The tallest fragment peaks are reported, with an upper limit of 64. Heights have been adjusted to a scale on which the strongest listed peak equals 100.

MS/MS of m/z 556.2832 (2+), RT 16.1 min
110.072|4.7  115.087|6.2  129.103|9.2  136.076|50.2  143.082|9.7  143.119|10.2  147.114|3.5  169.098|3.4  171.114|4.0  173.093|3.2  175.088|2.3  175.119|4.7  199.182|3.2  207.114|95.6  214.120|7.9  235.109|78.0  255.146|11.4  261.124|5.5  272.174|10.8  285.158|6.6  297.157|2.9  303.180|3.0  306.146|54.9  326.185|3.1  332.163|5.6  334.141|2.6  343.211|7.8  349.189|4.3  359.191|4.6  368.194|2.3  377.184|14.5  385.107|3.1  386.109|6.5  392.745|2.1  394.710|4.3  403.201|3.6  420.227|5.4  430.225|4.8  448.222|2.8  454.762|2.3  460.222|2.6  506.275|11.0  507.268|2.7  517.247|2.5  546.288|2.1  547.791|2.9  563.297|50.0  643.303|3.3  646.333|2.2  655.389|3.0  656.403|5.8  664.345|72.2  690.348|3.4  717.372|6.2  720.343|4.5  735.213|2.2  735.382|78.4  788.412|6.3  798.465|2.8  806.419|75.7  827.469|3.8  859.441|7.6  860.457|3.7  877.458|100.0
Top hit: AYAAATGYAPR
Probability: 99%
Other candidates: nothing close
Mods: none; Molecular formula: C50H74N14O15; Calculated monoisotopic mass: 1110.5458 Da; Mass error: +5.4 ppm; Matched intensity: 87%; Bonds covered: 9 of 10; Measured neutral mass: 1110.552 Da; Stretches of unproven order: A1-Y2
Assigned peaks:
m/z 115.087: int. AA-CO
m/z 136.076: imm Y
m/z 143.082: int. AA
m/z 169.098: int. AP
m/z 173.093: int. AT
m/z 175.119: y1
m/z 207.114: a2
m/z 214.120: int. AAA
m/z 235.109: b2
m/z 255.146: y2-NH3
m/z 272.174: y2
m/z 306.146: b3
m/z 326.185: y3-NH3
m/z 332.163: int. YAP
m/z 343.211: y3
m/z 349.189: a4
m/z 359.191: y7-H2O²⁺
m/z 368.194: y7²⁺
m/z 377.184: b4
m/z 394.710: y8-H2O²⁺
m/z 420.227: a5
m/z 430.225: y9-H2O²⁺
m/z 448.222: b5
m/z 506.275: y4
m/z 563.297: y5
m/z 646.333: y6-H2O
m/z 664.345: y6
m/z 717.372: y7-H2O
m/z 735.382: y7
m/z 788.412: y8-H2O
m/z 806.419: y8
m/z 859.441: y9-H2O
m/z 877.458: y9

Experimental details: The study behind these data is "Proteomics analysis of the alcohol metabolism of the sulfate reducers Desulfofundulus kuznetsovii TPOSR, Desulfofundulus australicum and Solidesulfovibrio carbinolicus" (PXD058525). The sample: material: cells; genotype: wild type; treatment: electron donor: methanol; dose: 20 mM; medium: sulfate basal medium with cobalt and vitamin B12; time: mid-exponential phase. The protein sample was treated with trypsin for digestion. Spectra were recorded on Orbitrap Exploris 480 using HCD fragmentation.